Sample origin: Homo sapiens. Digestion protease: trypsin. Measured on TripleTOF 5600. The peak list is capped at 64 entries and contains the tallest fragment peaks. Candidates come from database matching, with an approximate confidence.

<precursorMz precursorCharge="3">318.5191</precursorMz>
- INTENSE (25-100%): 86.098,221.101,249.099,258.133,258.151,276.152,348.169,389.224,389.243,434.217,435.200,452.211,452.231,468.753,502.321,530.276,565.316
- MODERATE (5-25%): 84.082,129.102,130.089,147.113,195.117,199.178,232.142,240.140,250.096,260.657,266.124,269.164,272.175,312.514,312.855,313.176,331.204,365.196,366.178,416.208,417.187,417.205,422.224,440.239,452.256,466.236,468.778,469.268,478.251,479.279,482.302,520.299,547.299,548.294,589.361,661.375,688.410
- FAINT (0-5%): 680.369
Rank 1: QHVSIIEK
ID confidence: confident
Matched intensity: 53%
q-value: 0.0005
From protein: Lanosterol 14-alpha demethylase (CYP51A1, Q16850)
Species: Homo sapiens
Precursor neutral mass: 952.535 Da
Fragment matches:
| m/z | ion |
|---|---|
| 84.082 | K-NH3 immonium |
| 86.098 | L/I immonium |
| 129.102 | y1-H2O+ |
| 130.089 | y1-NH3+ |
| 147.113 | y1+ |
| 249.099 | b2-NH3+ |
| 258.151 | y2-H2O+ |
| 266.124 | b2+ |
| 276.152 | y2+ |
| 312.514 | precursor-H2O+++ |
| 348.169 | b3-NH3+ |
| 365.196 | b3+ |
| 389.243 | y3+ |
| 434.217 | b4-H2O+ |
| 435.200 | b4-NH3+ |
| 452.231 | b4+ |
| 502.321 | y4+ |
| 547.299 | b5-H2O+ |
| 548.294 | b5-NH3+ |
| 565.316 | b5+ |
| 589.361 | y5+ |
| 661.375 | b6-NH3+ |